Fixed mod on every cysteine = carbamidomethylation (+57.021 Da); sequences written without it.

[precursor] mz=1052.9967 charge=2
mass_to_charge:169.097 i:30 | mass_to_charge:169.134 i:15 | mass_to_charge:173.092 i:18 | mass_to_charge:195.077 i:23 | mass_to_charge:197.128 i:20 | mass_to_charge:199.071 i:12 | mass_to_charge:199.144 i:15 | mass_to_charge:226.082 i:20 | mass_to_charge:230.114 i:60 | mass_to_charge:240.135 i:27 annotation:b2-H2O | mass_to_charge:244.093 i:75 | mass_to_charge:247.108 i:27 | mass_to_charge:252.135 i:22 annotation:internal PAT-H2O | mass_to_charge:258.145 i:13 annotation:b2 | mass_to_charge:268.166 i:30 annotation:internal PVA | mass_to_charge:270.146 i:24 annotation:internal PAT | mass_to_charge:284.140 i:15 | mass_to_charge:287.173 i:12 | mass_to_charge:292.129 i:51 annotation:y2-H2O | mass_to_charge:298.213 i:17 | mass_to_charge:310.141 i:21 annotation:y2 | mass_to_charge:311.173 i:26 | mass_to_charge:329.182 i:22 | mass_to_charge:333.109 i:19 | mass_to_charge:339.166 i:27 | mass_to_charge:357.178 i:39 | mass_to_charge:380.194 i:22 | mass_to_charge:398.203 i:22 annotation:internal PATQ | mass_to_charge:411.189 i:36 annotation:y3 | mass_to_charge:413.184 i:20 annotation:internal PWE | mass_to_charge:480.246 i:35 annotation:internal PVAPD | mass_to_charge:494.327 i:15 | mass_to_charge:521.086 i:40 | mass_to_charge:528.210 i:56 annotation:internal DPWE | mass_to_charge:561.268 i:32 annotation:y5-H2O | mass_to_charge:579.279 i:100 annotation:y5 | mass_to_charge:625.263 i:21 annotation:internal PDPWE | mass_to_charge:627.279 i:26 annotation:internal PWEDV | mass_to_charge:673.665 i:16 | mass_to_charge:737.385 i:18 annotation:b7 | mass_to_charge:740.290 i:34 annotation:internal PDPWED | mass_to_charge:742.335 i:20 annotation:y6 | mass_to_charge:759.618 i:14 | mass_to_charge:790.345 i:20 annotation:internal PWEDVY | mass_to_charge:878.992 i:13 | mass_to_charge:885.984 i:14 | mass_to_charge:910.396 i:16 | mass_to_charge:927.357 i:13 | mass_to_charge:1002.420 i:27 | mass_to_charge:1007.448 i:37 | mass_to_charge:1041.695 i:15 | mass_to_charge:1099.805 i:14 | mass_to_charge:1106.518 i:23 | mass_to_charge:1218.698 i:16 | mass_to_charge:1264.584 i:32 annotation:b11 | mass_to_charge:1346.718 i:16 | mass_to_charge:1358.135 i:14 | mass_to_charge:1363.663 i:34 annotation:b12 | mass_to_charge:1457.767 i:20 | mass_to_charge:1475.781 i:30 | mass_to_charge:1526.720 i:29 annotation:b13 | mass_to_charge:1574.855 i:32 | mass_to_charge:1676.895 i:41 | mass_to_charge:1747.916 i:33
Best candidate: EKPVAPDPWEDVYPATQY
Confidence: 90%
Modifications: none | Molecular formula: C98H137N21O31 | Error: -0.0 ppm | Share of listed intensity explained: 43% | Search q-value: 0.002 | From protein: Gut esterase 1 (ges-1, Q04457) | Position in protein: 54-71 | Residues the ladder does not order: E1-K2, P3-D7, P8-D11, P14-A15, Q17-Y18

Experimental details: The sample is from Caenorhabditis elegans. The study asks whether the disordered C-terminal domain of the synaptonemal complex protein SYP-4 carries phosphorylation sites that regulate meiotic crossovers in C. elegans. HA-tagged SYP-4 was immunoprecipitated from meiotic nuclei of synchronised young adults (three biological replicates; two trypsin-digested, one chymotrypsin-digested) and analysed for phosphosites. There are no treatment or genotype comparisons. Proteolysis was carried out with chymotrypsin.